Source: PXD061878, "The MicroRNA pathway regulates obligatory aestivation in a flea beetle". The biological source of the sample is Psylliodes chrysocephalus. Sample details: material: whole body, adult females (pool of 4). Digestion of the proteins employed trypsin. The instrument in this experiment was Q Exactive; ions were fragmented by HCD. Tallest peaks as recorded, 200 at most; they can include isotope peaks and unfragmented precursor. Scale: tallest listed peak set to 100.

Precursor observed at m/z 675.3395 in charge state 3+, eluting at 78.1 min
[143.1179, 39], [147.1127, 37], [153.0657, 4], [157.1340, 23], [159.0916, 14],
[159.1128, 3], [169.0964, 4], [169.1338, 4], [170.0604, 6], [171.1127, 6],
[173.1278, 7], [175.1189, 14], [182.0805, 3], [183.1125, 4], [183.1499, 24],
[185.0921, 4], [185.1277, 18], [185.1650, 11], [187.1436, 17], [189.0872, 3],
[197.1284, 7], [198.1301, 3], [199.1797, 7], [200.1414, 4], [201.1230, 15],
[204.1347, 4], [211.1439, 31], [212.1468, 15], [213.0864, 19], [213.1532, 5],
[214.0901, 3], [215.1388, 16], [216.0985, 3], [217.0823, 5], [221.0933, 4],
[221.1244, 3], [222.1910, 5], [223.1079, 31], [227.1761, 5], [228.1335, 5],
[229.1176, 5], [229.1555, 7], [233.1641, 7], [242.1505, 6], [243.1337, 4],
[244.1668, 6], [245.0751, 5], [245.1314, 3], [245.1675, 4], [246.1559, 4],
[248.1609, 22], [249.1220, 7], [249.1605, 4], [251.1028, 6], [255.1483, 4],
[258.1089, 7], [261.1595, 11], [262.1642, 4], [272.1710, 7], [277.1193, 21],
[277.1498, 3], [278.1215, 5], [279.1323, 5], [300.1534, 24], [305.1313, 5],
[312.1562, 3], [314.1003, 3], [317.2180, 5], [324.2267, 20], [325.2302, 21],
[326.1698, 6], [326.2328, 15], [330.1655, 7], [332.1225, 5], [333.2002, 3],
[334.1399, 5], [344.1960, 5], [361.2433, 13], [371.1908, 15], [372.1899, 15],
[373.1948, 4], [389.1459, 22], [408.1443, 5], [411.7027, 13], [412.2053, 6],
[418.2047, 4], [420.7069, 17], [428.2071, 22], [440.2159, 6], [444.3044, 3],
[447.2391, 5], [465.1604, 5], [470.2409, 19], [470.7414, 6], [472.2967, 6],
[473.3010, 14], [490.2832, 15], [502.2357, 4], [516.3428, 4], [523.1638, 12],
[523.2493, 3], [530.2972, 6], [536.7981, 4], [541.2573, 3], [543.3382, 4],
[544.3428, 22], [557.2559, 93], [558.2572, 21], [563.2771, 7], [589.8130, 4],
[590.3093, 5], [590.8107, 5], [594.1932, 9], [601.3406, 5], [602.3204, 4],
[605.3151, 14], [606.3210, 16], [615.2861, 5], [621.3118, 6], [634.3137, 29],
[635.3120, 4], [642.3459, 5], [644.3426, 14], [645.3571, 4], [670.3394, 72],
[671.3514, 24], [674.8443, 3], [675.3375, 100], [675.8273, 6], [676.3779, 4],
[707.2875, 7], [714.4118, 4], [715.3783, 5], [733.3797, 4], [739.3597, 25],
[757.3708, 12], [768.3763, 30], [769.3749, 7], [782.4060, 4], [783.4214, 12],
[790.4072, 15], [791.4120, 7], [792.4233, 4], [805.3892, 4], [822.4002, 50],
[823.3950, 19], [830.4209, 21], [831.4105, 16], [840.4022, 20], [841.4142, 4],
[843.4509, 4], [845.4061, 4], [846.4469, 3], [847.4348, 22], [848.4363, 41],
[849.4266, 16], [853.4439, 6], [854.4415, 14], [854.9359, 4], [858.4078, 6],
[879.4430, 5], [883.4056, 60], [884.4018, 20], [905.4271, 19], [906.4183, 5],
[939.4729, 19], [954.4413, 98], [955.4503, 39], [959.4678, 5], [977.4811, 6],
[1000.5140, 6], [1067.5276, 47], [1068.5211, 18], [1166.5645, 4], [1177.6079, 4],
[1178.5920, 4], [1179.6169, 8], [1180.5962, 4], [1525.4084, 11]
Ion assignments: 147.11 y1, 248.16 y2, 361.24 y3, 490.28 y4, 605.32 y5, 768.38 y6, 883.41 y7, 954.44 y8, 1067.53 y9, 634.31 y11++, 171.11 b1, 300.15 b2, 428.21 b3, 557.26 b4, 670.34 b5, 757.37 b6, 858.41 b7, 739.36 b6-H2O, 840.40 b7-H2O, 939.47 b8-H2O, 143.12 a1, 642.35 a5, 830.42 a7, 675.34 p+++, 157.13 int(IA-CO), 173.13 int(LS-CO), 183.11 int(LS-H2O), 185.13 int(IA), 187.14 int(IT-CO), 189.09 int(ST), 197.13 int(IT-H2O), 201.12 int(LS), 215.14 int(IT), 217.08 int(DE-CO), 243.13 int(EL), 245.08 int(DE), 258.11 int(EQ), 312.16 int(ELS-H2O), 330.17 int(ELS), 371.19 int(QEL), 465.16 int(ADYD), 523.16 int(DYDE), 558.26 b4 iso1, 769.37 y6 iso1, 884.40 y7 iso1, 955.45 y8 iso1
Ranking:
#1 (+57.02)-IEQELSTVIADYDEITK 0.90
Modifications: carbamidomethylation on the N-terminus
Molecular formula: C88H142N20O34
Monoisotopic mass: 2022.9997 Da
Precursor mass error: -1.5 ppm
Matched intensity: 49%
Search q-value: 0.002
Protein match: Paramyosin (PSYICH_LOCUS13448, A0A9P0GES1)
Organism: Psylliodes chrysocephalus
Order not shown by the fragments: none